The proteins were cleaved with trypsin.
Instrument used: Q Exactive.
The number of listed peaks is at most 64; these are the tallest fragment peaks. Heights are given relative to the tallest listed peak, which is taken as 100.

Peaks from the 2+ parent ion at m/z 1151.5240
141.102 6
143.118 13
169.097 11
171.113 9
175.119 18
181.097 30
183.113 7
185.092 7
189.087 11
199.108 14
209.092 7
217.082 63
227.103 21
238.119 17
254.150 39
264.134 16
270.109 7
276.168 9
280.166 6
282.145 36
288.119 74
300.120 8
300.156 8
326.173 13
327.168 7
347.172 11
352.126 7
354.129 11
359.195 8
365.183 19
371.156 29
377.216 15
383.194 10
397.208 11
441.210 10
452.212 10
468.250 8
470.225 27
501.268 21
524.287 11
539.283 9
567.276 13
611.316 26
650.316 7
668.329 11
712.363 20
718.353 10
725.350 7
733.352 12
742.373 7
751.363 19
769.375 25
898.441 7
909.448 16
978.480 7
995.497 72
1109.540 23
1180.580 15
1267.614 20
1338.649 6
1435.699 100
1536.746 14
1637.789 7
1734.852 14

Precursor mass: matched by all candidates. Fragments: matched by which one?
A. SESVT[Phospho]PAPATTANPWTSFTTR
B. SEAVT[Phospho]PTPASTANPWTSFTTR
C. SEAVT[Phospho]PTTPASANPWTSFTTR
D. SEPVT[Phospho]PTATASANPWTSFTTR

SEAVT[Phospho]PTTPASANPWTSFTTR, choice C. Counting the matched b and y ions gives 11 for A, 15 for B, 19 for C and 13 for D.

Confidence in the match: very strong
Fragment assignments: int(PA-CO) = 141.102, int(AV-CO) = 143.118, int(PA) = 169.097, int(AV) = 171.113, y1 = 175.119, int(PT-H2O) = 181.097, a2 = 189.087, int(PT) = 199.108, b2 = 217.082, b3-H2O = 270.109, y2 = 276.168, int(EAV-H2O) = 282.145, b3 = 288.119, int(EAV) = 300.156, int(PASA) = 327.168, int(AVT[Phospho]) = 352.126, y3 = 377.216, int(PTTP) = 397.208, int(PASAN) = 441.210, int(PTTPA) = 468.250, b5-H3PO4 = 470.225, y4 = 524.287, b6-H3PO4 = 567.276, y5 = 611.316, b7-H3PO4 = 668.329, y6 = 712.363, y13^2 = 718.353, b8-H3PO4 = 769.375, y7 = 898.441, y17-H3PO4^2 = 909.448, y8-NH3 = 978.480, y8 = 995.497, y9 = 1109.540, y10 = 1180.580, y11 = 1267.614, y12 = 1338.649, y13 = 1435.699, y14 = 1536.746, y15 = 1637.789, y16 = 1734.852